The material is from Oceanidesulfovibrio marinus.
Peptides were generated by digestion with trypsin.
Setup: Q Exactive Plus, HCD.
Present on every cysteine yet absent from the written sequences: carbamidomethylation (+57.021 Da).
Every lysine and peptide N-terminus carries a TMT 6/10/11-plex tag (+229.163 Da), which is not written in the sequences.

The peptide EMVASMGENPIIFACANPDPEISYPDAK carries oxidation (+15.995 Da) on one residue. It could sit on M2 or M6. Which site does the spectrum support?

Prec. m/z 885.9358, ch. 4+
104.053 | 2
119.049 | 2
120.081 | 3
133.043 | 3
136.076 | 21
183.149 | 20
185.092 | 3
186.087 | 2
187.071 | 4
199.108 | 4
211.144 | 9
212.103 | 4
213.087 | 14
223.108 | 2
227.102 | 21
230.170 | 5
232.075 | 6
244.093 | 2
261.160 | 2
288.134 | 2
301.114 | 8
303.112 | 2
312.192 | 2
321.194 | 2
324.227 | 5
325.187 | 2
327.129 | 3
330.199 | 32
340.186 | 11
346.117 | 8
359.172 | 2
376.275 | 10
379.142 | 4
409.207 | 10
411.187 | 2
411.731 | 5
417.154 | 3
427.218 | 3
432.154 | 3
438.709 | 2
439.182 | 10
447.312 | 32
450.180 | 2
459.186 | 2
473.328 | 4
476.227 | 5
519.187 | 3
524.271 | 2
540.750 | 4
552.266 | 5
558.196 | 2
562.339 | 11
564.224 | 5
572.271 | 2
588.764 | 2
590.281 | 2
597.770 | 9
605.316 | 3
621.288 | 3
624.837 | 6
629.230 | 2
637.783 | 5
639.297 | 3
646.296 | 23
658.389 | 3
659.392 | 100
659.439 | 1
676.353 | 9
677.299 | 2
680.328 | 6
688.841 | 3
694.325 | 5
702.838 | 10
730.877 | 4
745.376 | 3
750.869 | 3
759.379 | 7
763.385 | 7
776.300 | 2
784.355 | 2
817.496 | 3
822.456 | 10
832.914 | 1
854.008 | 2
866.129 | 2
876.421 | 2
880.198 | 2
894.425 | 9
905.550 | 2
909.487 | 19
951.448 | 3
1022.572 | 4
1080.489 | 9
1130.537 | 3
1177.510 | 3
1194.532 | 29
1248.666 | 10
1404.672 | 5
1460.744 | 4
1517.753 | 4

Assigned site M2: EM(+15.99)VASMGENPIIFACANPDPEISYPDAK. The site that agrees with b3 at 605.316, b4 at 676.353 and b5 at 763.385 is M2 and not M6.

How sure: confident, 99%
Marked peaks: 104.053 imm. M, 120.081 imm. F, 133.043 imm. C(cam), 136.076 imm. Y, 183.149 PI-CO internal, 185.092 PD-CO internal, 186.087 AN internal, 187.071 GE internal, 199.108 PE-CO internal, 211.144 PI internal, 212.103 NP internal, 213.087 PD internal, 227.102 PE internal, 230.170 cleaved tag, 232.075 AC internal, 244.093 EN internal, 261.160 IF internal, 301.114 GEN internal, 303.112 ACA internal, 321.194 y4-H2O++, 324.227 PII internal, 325.187 NPI internal, 327.129 NPD internal, 330.199 y4++, 340.186 PEI internal, 346.117 CAN internal, 376.275 y1, 379.142 FAC internal, 411.731 y5++, 417.154 ACAN internal, 427.218 PEIS internal, 432.154 MGEN internal, 439.182 PDPE internal, 447.312 y2, 450.180 FACA internal, 552.266 PDPEI internal, 562.339 y3, 590.281 PEISY internal, 605.316 b3, 624.837 y9++, 639.297 PDPEIS internal, 659.392 y4, 676.353 b4, 730.877 y11++, 745.376 b5-H2O, 763.385 b5, 822.456 y5, 876.421 b6-H2O, 894.425 b6, 909.487 y6, 951.448 b7, 1022.572 y7, 1080.489 b8, 1130.537 b9-CH4SO, 1177.510 b9-NH3, 1194.532 b9, 1248.666 y9, 1404.672 b11, 1460.744 y11, 1517.753 b12